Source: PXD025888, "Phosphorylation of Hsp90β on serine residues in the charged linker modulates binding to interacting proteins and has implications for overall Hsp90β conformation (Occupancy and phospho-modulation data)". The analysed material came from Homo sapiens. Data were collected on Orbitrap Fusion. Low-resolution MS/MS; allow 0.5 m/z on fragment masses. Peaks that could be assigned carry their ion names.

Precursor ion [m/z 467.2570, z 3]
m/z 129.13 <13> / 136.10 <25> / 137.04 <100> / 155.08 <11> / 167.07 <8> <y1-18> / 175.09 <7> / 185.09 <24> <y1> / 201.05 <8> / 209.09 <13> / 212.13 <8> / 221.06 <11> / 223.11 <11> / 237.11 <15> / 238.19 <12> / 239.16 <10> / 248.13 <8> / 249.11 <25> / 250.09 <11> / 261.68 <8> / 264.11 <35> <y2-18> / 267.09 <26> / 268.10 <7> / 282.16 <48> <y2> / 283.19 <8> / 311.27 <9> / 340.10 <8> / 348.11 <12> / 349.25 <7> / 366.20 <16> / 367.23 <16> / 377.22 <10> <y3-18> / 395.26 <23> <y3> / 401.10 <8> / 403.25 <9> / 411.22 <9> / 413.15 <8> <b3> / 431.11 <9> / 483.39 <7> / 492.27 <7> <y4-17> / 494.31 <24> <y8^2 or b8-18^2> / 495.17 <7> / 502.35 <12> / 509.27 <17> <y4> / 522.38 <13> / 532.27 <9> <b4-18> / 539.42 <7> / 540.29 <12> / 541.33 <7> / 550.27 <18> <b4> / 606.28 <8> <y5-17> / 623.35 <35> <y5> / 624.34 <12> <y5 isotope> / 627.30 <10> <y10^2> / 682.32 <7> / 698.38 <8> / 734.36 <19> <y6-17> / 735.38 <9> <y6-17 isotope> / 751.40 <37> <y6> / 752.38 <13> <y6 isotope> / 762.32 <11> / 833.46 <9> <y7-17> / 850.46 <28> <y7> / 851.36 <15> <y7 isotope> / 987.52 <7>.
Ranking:
* FK[Label:13C(6)15N(2)]EHVQNNLPR[Label:13C(6)15N(4)] - near certain, 99%
Modifications: a heavy SILAC label on K2 and a heavy SILAC label on R11
Molecular formula: C49[13C]12H96N14[15N]6O17
Matched intensity: 44%
Protein match: Pre-mRNA-processing factor 39 (PRPF39, Q86UA1)
Observed mass: 1398.749 Da
Stretches of unproven order: K2-E3